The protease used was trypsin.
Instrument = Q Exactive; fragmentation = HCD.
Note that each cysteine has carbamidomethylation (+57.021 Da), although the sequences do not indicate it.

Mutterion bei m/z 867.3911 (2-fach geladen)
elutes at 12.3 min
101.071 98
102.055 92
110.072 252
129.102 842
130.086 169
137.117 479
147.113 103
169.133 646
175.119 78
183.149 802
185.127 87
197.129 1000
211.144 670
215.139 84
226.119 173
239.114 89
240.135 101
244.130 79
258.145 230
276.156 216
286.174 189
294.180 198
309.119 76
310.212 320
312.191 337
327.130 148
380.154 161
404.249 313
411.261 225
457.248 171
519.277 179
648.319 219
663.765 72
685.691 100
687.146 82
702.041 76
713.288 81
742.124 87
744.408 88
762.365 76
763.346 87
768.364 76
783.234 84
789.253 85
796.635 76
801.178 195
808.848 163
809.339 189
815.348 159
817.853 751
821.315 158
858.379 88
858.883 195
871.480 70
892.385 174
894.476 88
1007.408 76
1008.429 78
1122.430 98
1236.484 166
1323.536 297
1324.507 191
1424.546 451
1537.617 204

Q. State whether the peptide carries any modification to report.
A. No.

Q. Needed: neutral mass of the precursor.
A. Neutral mass = 2 × (m/z − 1.00728) = 1732.768 Da.

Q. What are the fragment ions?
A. y1 at 147.113 | y2 at 276.156 | y3 at 404.249 | y4 at 519.277 | y5 at 648.319 | y6 at 763.346 | y7 at 892.385 | y8 at 1007.408 | y9 at 1122.430 | y10 at 1236.484 | y12 at 1424.546 | y14²⁺ at 817.853 | b2 at 197.129 | b3 at 310.212 | b4 at 411.261 | y1-H2O at 129.102 | y1-NH3 at 130.086 | y2-H2O at 258.145 | y14-H2O²⁺ at 808.848 | y14-NH3²⁺ at 809.339 | a2 at 169.133 | precursor-H2O²⁺ at 858.379 | precursor-NH3²⁺ at 858.883 | int(PL-CO) at 183.149 | int(PL) at 211.144 | int(LT) at 215.139 | int(DK) at 244.130 | int(PLT-H2O) at 294.180 | int(PLT) at 312.191 | imm(E) at 102.055

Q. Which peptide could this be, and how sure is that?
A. VPLTSNDDEDEDKEK
Confidence: 0.99

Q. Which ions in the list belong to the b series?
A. b2, b3 and b4.

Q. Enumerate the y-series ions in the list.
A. y1, y2, y3, y4, y5, y6, y7, y8, y9, y10, y12 and y14.

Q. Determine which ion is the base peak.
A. m/z 197.129 is assigned as b2, that is, the first 2 residues (VP), charge 1+.

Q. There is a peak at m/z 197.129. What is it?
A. You are looking at b2 at m/z 197.129, which corresponds to the first 2 residues (VP), charge 1+.